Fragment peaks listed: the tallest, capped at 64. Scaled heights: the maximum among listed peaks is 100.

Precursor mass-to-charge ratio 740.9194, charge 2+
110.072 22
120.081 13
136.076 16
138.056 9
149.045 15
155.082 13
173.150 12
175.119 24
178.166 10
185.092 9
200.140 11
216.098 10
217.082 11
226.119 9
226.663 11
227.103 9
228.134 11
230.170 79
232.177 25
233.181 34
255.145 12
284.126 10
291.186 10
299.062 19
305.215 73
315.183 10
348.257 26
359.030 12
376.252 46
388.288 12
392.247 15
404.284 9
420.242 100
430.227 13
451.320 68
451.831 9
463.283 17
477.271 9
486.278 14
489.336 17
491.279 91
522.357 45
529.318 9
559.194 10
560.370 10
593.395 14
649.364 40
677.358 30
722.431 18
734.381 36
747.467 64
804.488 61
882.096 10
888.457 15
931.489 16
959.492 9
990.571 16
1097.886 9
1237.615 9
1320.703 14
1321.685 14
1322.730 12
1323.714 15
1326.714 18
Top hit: (tmtpro)-DAWGPGAAK(tmtpro) (confidence 99%)
Formula: C55[13C]14H107N13[15N]4O18
Calculated mass: 1479.8331 Da
Mass error: -6.0 ppm
Matched intensity: 50%
Bond coverage: 7 of 8
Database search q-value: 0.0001
Residues whose order the peaks leave open: P5-G6
Ions assigned: 451.320 -> y1+, 522.357 -> y2+, 593.395 -> y3+, 747.467 -> y5+, 804.488 -> y6+, 990.571 -> y7+, 420.242 -> b1+, 491.279 -> b2+, 677.358 -> b3+, 734.381 -> b4+, 888.457 -> b6+, 959.492 -> b7+, 392.247 -> a1+, 463.283 -> a2+, 649.364 -> a3+, 155.082 -> internal-GP, 226.119 -> internal-PGA, 305.215 -> tag ion

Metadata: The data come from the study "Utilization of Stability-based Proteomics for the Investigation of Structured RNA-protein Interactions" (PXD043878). Sampled organism(s): Homo sapiens. Conditions of this sample: strain: LNCaP; material: nuclear lysate. Protein cleavage by trypsin. MS2 spectra: HCD, acquired on Orbitrap Exploris 480.